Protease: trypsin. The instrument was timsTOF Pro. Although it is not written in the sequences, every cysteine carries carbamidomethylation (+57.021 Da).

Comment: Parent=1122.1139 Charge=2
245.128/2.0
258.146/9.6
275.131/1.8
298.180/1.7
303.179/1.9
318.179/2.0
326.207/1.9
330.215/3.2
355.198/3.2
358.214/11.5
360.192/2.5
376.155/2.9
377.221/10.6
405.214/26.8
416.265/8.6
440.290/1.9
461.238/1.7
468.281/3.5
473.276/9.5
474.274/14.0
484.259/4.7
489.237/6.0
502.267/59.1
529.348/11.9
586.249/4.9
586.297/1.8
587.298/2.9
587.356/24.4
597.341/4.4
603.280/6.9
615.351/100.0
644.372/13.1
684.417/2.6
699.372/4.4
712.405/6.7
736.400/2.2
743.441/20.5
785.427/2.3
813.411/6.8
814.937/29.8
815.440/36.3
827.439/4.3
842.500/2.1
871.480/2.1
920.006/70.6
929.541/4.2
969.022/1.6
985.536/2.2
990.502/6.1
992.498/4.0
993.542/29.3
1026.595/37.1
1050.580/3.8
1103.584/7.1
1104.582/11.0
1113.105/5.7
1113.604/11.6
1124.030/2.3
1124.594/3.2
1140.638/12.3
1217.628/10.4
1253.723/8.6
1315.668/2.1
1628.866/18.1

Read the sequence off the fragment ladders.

Precursor (2+) at m/z 1122.1139: neutral mass 2242.213 Da.

y ladder, read from the C-terminal end, beginning with water plus a proton (19.018):
y2 303.179: +284.161 = a gap that fits Q + R (order open)
y3 416.265: +113.086 = L/I
y4 529.348: +113.083 = L/I
y5 644.372: +115.024 = D
y6 743.441: +99.069 = V
y8 929.541: +186.100 = a gap that fits S + V (order open)
y9 1026.595: +97.054 = P
y10 1140.638: +114.043 = N
y11 1253.723: +113.085 = L/I
y? 1628.866: +375.143 = an unresolved gap
What remains between the final y ion and the whole peptide (MH+)? 614.35 = an unresolved gap

b ions in order from the N-terminus, measured from a proton (1.007):
b? 258.146: +257.139 = a gap that fits E + K, or R + T (order open)
b? 405.214: +147.068 = F
b? 502.267: +97.053 = P
b? 615.351: +113.084 = L/I
b? 712.405: +97.054 = P
b? 827.439: +115.034 = D
b? 990.502: +163.063 = Y
b? 1103.584: +113.082 = L/I
b? 1217.628: +114.044 = N

Reading, N- to C-terminus: [gap 257.139]FPLPDYLNP[gap 186.100]VDLL[gap 284.161] (unresolved stretches are given as masses). Mass does not tell L from I, so L stands for either.

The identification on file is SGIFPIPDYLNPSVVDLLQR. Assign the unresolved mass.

SGI weighs 257.138, for the gap of 257.139.
SV weighs 186.100, for the gap of 186.100.
QR weighs 284.160, for the gap of 284.161.
The peptide's calculated mass is 2242.200 Da.

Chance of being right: 99%
Fragment assignments: 303.179: y2, 416.265: y3, 529.348: y4, 644.372: y5, 743.441: y6, 929.541: y8, 1026.595: y9, 1140.638: y10, 1253.723: y11, 1628.866: y14, 814.937: y14^2, 871.480: y15^2, 920.006: y16^2, 993.542: y17^2, 258.146: b3, 405.214: b4, 502.267: b5, 615.351: b6, 712.405: b7, 827.439: b8, 990.502: b9, 1103.584: b10, 1217.628: b11, 484.259: b5-H2O, 597.341: b6-H2O, 377.221: a4, 474.274: a5, 587.356: a6, 1113.105: prec-H2O^2, 1113.604: prec-NH3^2, 245.128: internal-FP, 318.179: internal-GIF, 358.214: internal-IFP, 489.237: internal-IPDY, 603.280: internal-PDYLN, 699.372: internal-PIPDYL, 815.440: y14^2 13C